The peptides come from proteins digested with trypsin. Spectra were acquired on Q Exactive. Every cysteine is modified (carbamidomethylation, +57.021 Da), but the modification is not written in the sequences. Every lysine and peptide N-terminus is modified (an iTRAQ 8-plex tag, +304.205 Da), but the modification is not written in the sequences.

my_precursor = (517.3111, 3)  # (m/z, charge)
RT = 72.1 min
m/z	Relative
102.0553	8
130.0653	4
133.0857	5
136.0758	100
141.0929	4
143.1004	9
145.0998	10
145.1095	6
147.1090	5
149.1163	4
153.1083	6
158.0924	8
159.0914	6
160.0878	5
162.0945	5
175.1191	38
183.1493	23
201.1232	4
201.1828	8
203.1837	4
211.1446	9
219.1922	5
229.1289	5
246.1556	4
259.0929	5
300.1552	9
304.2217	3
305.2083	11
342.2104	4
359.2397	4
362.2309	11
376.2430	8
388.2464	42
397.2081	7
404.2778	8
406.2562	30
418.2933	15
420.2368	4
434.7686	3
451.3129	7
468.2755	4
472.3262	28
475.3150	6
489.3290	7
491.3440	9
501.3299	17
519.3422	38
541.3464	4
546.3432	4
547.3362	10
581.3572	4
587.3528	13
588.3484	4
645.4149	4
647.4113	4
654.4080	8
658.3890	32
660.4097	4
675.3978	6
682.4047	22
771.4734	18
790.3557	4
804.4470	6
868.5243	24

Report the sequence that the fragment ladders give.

The precursor's neutral mass is 1548.911 Da, given m/z 517.3111 and charge 3+.

y series, reading in from the C-terminus, initial value water plus a proton (19.018):
y1 175.1191: +156.1013 = R
y2 246.1556: +71.0365 = A
y3 359.2397: +113.0841 = L/I
y4 472.3262: +113.0865 = L/I
y5 587.3528: +115.0266 = D
y6 658.3890: +71.0362 = A
y7 771.4734: +113.0844 = L/I
y8 868.5243: +97.0509 = P
Remainder from the last y ion to MH+: 681.39 = a gap (residues unknown)

Here is the b series, read from the N-terminus and starting from a proton (1.007):
b1 406.2562: +405.2489 = T with the terminal +304.21
b2 519.3422: +113.0860 = L/I
b3 682.4047: +163.0625 = Y

The matched sequence, TIYPLADLLAR, has a theoretical mass of 1548.918 Da. The masses do not tell L from I, so that choice is not read from the ladders.

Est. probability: 99%
Identified fragments:
| m/z | ion |
|---|---|
| 175.1191 | y1 |
| 246.1556 | y2 |
| 359.2397 | y3 |
| 472.3262 | y4 |
| 587.3528 | y5 |
| 658.3890 | y6 |
| 771.4734 | y7 |
| 868.5243 | y8 |
| 434.7686 | y8 2+ |
| 406.2562 | b1 |
| 519.3422 | b2 |
| 682.4047 | b3 |
| 158.0924 | y1-NH3 |
| 229.1289 | y2-NH3 |
| 342.2104 | y3-NH3 |
| 501.3299 | b2-H2O |
| 491.3440 | a2 |
| 654.4080 | a3 |
| 183.1493 | internal PL-CO |
| 211.1446 | internal PL |
| 300.1552 | internal LAD |
| 397.2081 | internal PLAD |
| 136.0758 | Imm-Y |